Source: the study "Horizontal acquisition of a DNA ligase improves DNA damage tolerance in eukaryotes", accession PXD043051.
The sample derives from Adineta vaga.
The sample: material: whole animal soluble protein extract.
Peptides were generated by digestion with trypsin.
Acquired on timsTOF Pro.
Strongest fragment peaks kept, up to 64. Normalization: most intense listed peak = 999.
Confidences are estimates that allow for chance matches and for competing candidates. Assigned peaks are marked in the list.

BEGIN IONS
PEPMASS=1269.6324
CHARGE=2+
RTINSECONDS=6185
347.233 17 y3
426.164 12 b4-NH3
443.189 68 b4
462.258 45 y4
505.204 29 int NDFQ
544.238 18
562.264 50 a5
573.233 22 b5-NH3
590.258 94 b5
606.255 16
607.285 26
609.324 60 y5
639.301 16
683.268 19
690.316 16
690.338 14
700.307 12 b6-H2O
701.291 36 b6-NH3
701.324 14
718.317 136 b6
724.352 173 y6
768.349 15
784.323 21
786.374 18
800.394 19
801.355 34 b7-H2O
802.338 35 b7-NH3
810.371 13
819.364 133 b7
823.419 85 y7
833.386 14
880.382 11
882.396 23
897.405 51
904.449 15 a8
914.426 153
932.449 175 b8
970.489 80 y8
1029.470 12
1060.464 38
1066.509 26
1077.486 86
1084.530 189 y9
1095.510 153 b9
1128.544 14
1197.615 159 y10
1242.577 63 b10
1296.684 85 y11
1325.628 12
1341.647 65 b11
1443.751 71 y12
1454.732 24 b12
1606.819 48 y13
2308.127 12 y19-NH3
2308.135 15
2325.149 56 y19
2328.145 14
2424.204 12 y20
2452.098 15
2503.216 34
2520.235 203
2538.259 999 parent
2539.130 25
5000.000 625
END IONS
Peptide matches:
* NVNDFQTLYFVLNFVDFDLSK | 99%
Precursor error: +0.9 ppm; Explained intensity: 67%; Bonds covered: 17 of 20; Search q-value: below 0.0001; Measured neutral mass: 2537.250 Da